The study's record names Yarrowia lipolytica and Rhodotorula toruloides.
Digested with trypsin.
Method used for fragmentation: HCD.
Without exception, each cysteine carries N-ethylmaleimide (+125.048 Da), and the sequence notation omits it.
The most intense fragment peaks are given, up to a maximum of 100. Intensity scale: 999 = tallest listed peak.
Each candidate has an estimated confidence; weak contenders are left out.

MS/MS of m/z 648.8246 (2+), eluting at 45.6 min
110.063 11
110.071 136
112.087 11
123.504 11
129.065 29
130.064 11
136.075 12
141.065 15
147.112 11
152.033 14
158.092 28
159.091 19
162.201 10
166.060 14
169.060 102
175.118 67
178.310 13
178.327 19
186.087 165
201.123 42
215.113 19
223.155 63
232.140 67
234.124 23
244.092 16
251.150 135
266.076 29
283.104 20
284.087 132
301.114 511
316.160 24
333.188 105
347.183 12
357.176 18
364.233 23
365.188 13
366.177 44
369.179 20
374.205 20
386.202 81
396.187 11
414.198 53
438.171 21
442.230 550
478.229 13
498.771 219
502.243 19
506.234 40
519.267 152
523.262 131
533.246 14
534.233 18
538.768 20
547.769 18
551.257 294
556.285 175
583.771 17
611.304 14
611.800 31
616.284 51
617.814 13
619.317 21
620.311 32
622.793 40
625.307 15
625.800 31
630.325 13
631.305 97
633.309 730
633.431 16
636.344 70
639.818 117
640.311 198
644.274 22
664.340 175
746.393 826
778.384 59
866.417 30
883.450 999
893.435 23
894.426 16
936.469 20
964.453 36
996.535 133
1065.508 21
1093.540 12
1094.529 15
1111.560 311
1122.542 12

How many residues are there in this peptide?
Length: 11 residues.

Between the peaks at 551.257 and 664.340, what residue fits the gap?
The spacing of 113.083 matches leucine or isoleucine (L/I), whose residue mass is 113.084.

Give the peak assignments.
| m/z | ion |
|---|---|
| 110.071 | Imm-H |
| 112.087 | Imm-R-NH3 |
| 158.092 | a2 |
| 159.091 | Imm-W |
| 169.060 | b2-NH3 |
| 175.118 | y1 |
| 186.087 | b2 |
| 215.113 | y2-NH3 |
| 223.155 | int. IH-CO |
| 232.140 | y2 |
| 244.092 | int. QD |
| 251.150 | int. IH |
| 283.104 | b3-H2O |
| 284.087 | b3-NH3 |
| 301.114 | b3 |
| 316.160 | y3-NH3 |
| 333.188 | y3 |
| 357.176 | int. QDI |
| 364.233 | int. IHI |
| 365.188 | y6-NH3++ |
| 366.177 | int. DIH |
| 386.202 | a4 |
| 396.187 | b4-H2O |
| 414.198 | b4 |
| 442.230 | y7++ |
| 498.771 | y8++ |
| 502.243 | y4-NH3 |
| 519.267 | y4 |
| 523.262 | a5 |
| 533.246 | b5-H2O |
| 534.233 | b5-NH3 |
| 547.769 | y9-NH3++ |
| 551.257 | b5 |
| 556.285 | y9++ |
| 611.304 | y10-H2O++ |
| 611.800 | y10-NH3++ |
| 616.284 | y5-NH3 |
| 620.311 | y10++ |
| 633.309 | y5 |
| 636.344 | a6 |
| 639.818 | prec-H2O++ |
| 640.311 | prec-NH3++ |
| 664.340 | b6 |
| 746.393 | y6 |
| 778.384 | b7 |
| 866.417 | y7-NH3 |
| 883.450 | y7 |
| 936.469 | a8 |
| 964.453 | b8 |
| 996.535 | y8 |
| 1065.508 | b9 |
| 1094.529 | y9-NH3 |
| 1111.560 | y9 |

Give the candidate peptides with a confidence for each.
GQDIHINWTGR (0.99)

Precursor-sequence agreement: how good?
By calculation the m/z is 648.8258, which means an error of -1.9 ppm.

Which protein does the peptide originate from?
6-phosphogluconate dehydrogenase, decarboxylating (AAT19DRAFT_15167, A0A2T0A6H7, Rhodotorula toruloides), residues 470 to 480; the same sequence is also encoded elsewhere (other genes: 1).

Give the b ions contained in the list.
b2, b3, b4, b5, b6, b7, b8 and b9.

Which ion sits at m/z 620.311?
The ion observed at m/z 620.311 is y10++. It represents the last 10 residues (QDIHINWTGR), charge 2+.